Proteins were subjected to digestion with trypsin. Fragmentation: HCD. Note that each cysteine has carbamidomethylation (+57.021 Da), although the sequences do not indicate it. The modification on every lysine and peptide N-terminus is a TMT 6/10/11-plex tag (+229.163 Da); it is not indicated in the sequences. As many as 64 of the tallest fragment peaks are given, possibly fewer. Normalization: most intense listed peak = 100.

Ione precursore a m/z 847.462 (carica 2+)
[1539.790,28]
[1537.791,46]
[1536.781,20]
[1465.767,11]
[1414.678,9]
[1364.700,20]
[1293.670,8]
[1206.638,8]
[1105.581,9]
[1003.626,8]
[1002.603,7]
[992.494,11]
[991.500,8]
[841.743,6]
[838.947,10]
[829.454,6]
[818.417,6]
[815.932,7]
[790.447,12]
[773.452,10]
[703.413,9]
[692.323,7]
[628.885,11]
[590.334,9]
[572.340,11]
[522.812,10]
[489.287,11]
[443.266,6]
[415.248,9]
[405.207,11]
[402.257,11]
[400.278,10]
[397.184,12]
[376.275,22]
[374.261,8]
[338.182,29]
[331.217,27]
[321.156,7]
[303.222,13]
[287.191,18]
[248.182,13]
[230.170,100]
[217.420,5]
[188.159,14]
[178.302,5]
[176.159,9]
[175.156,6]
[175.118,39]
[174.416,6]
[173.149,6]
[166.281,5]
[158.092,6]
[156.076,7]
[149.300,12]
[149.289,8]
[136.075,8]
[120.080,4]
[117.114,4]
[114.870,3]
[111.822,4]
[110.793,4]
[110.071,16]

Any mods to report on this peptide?
No reportable modification.

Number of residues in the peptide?
A total of 14 residues.

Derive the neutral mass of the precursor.
1692.909 Da, which is the difference m/z − 1.00728 multiplied by 2.

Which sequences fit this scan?
TASTISLVTGETER
P(correct): 99%

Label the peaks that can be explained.
158.092 y1-NH3 | 175.118 y1 | 230.170 cleaved tag | 303.222 a1 | 331.217 b1 | 374.261 a2 | 402.257 b2 | 405.207 y3 | 489.287 b3 | 590.334 b4 | 692.323 y6 | 703.413 b5 | 790.447 b6 | 838.947 parent-NH3²⁺ | 991.500 y9 | 1002.603 b8

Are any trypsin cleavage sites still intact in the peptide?
There are none.

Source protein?
Centrosomal protein of 170 kDa (CEP170, Q5SW79, Homo sapiens), residues 937 to 950 (shared; other genes: 1).

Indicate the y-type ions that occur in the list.
y1, y3, y6 and y9.